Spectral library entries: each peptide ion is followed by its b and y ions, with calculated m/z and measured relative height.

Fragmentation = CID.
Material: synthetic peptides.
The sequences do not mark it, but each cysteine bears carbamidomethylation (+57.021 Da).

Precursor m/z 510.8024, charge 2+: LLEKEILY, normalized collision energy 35
182.081[43.0] <y1>
227.175[19.0] <b2>
295.165[18.0] <y2>
356.218[4.0] <b3>
397.718[3.0] <y6++>
408.249[2.0] <y3>
420.265[21.0] <b7++>
454.260[3.0] <y7++>
484.313[3.0] <b4>
613.356[4.0] <b5>
665.387[8.0] <y5>
726.440[26.0] <b6>
794.429[59.0] <y6>
839.524[100.0] <b7>
907.513[3.0] <y7>

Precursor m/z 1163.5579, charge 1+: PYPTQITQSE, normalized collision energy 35
587.282[13.0] <b5>
700.366[44.0] <b6>
705.341[6.0] <y6>
801.414[12.0] <b7>
806.389[1.0] <y7>
903.442[100.0] <y8>
929.473[38.0] <b8>
1016.505[37.0] <b9>
1066.505[7.0] <y9>

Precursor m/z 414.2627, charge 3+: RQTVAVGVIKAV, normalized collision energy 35
143.087[4.0] <b2++>
189.123[12.0] <y2>
243.145[4.0] <b4++>
265.189[11.0] <y5++>
278.664[15.0] <b5++>
285.167[1.0] <b2>
293.700[39.0] <y6++>
317.218[13.0] <y3>
328.198[46.0] <b6++>
343.234[46.0] <y7++>
356.709[48.0] <b7++>
378.753[9.0] <y8++>
386.215[6.0] <b3>
406.243[41.0] <b8++>
430.302[80.0] <y4>
462.785[13.0] <b9++>
485.283[12.0] <b4>
526.832[46.0] <b10++>
529.371[33.0] <y5>
556.320[59.0] <b5>
562.351[45.0] <b11++>
586.392[100.0] <y6>
655.389[28.0] <b6>
685.461[12.0] <y7>
712.410[19.0] <b7>
756.498[3.0] <y8>
811.478[3.0] <b8>
924.562[6.0] <b9>